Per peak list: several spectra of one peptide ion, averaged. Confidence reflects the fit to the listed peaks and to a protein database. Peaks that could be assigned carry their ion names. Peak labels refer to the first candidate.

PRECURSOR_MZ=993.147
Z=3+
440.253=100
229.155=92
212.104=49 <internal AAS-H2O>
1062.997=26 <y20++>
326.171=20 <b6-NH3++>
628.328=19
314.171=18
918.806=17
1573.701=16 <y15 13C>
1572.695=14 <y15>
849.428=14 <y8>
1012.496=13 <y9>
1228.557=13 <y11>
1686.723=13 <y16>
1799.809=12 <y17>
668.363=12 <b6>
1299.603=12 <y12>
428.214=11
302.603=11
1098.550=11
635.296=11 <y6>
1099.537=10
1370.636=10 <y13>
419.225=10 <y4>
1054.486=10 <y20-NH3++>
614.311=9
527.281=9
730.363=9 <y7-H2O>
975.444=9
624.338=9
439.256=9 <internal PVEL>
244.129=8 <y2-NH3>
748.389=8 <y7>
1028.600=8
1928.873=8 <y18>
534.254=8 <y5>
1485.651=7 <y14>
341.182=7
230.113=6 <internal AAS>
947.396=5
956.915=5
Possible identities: {"Q[Gln->pyro-Glu]ILDSKGQPVELNSDAASEYTLTDGTNK": "secure"}
Mods: cyclisation to pyroglutamate on Q1; Elemental formula: C126H201N33O50; Matched intensity: 48%; Bonds covered: 16 of 27; Order not fixed by the main ion series: Q1-K6, G7-Q8, P9-V10, S18-E19, G25-K28

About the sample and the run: This one is from Escherichia coli. For these spectra the fragmentation method was HCD.